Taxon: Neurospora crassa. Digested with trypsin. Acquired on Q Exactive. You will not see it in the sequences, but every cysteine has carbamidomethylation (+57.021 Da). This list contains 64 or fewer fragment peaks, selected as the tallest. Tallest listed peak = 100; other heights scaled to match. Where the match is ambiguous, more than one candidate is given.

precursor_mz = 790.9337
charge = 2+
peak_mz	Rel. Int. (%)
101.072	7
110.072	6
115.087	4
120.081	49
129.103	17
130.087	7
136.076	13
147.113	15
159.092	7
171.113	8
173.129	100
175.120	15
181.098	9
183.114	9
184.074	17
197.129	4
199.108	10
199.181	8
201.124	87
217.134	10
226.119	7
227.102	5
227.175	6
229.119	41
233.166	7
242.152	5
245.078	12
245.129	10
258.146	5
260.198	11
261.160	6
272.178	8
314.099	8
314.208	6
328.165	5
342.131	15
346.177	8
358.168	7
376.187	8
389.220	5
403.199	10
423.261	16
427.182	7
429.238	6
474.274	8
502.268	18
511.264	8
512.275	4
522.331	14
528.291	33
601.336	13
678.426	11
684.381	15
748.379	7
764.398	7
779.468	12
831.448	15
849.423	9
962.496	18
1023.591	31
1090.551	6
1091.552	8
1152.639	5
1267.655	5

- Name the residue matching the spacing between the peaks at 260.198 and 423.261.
  Delta = 163.063; match: tyrosine (Y) (residue mass 163.063).

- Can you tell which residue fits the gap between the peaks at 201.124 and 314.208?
  The peaks are 113.084 apart, matching leucine or isoleucine (L/I) with residue mass 113.084.

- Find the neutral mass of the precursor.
  Neutral mass: 1579.853 Da; formula: (m/z − 1.00728) × 2.

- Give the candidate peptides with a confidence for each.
  SLLDEPFTGVVYLK - high, 99%

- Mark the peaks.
  imm(F) at 120.081, y1-H2O at 129.103, y1-NH3 at 130.087, imm(Y) at 136.076, y1 at 147.113, a2 at 173.129, b2-H2O at 183.114, int(EP-CO) at 199.108, int(LL-CO) at 199.181, b2 at 201.124, int(PF-CO) at 217.134, int(EP) at 227.102, int(LL) at 227.175, int(LD) at 229.119, int(DE) at 245.078, int(PF) at 245.129, int(TGV) at 258.146, y2 at 260.198, b3 at 314.208, int(PFT-H2O) at 328.165, int(DEP) at 342.131, int(PFT) at 346.177, int(PFTG) at 403.199, y3 at 423.261, b4 at 429.238, int(PFTGV) at 502.268, y4 at 522.331, int(PFTGVV) at 601.336, y6 at 678.426, y7 at 779.468, y9 at 1023.591, y10 at 1152.639, y11 at 1267.655

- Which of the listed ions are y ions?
  y1, y2, y3, y4, y6, y7, y9, y10 and y11.